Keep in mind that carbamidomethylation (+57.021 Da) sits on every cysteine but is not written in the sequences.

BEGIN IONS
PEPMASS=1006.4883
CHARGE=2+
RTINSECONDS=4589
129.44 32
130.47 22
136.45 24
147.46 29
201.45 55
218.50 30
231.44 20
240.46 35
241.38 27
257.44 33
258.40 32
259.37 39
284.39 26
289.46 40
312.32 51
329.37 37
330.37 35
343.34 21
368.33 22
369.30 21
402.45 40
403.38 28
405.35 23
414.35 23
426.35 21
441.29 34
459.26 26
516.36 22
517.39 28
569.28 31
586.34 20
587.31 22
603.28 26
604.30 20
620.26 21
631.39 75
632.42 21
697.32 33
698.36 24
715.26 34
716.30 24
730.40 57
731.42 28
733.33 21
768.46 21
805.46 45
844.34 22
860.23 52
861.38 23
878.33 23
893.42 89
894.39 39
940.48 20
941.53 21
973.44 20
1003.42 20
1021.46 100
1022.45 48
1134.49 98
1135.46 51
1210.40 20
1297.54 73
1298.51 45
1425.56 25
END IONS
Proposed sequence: EEAEQQYIQYVNDLAAK (confident, 99%)
Mods: none; Elemental formula: C88H134N22O32; Calculated mass: 2010.9535 Da; Share of listed intensity explained: 54%; Bond coverage: 11 of 16; Protein's organism: Exaiptasia diaphana; Neutral mass: 2010.962 Da; Stretches of unproven order: E1-E4, A15-K17
Peak labels:
ion	m/z
y3	289.46
y4	402.45
y5	517.39
y6	631.39
y7	730.40
y8	893.42
y9	1021.46
y10	1134.49
y11	1297.54
y12	1425.56
b4	459.26
b5	587.31
b6	715.26
b7	878.33
y9-H2O	1003.42
y13-H2O²⁺	768.46
b4-H2O	441.29
b5-H2O	569.28
b6-H2O	697.32
b7-H2O	860.23
b8-H2O	973.44
y6 iso1	632.42
y7 iso1	731.42
y8 iso1	894.39
y9 iso1	1022.45
y10 iso1	1135.46
y11 iso1	1298.51

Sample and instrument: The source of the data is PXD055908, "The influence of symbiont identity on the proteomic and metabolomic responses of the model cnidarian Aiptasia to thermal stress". The origin of the sample is Exaiptasia diaphana. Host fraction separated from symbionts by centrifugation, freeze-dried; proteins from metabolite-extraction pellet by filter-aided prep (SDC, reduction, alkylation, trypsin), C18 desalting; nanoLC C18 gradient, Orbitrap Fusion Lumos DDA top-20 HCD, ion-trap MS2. Recorded for this sample: material: host tissue fraction (symbionts removed). The digestion used trypsin. Precursors were fragmented using HCD; instrument: Orbitrap Fusion Lumos. Low-resolution MS/MS; allow 0.5 m/z on fragment masses.